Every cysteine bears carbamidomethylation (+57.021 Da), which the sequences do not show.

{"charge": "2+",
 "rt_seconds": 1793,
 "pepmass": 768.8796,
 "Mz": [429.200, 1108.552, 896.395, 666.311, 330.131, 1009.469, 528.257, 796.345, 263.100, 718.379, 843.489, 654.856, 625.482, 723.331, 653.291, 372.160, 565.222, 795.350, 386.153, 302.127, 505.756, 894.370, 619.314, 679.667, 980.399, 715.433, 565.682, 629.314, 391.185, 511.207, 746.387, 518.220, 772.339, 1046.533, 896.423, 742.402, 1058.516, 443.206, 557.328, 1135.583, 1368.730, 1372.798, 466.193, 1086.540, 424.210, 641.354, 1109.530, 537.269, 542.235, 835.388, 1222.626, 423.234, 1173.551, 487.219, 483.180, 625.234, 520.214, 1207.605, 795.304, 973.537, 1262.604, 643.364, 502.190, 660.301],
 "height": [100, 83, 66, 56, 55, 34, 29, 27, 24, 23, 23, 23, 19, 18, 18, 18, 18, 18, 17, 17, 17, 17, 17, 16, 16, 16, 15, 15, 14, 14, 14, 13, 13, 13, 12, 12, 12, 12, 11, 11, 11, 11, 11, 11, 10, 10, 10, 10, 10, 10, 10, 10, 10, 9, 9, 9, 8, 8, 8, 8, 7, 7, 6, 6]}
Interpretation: DDVVVLTEENFEK, secure
Formula: C67H105N15O26 | Bond coverage: 7 of 12 | Precursor neutral mass: 1535.745 Da | Order taken from the database: D1-V3, N10-K13
Identified fragments: 537.269 -> y4+, 666.311 -> y5+, 795.350 -> y6+, 896.395 -> y7+, 1009.469 -> y8+, 1108.552 -> y9+, 1207.605 -> y10+, 330.131 -> b3+, 429.200 -> b4+, 528.257 -> b5+, 641.354 -> b6+, 742.402 -> b7+

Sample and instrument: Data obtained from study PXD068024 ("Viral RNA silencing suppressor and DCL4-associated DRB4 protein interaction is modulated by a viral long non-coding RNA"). The analysed material came from Nicotiana benthamiana. Digestion protease: trypsin.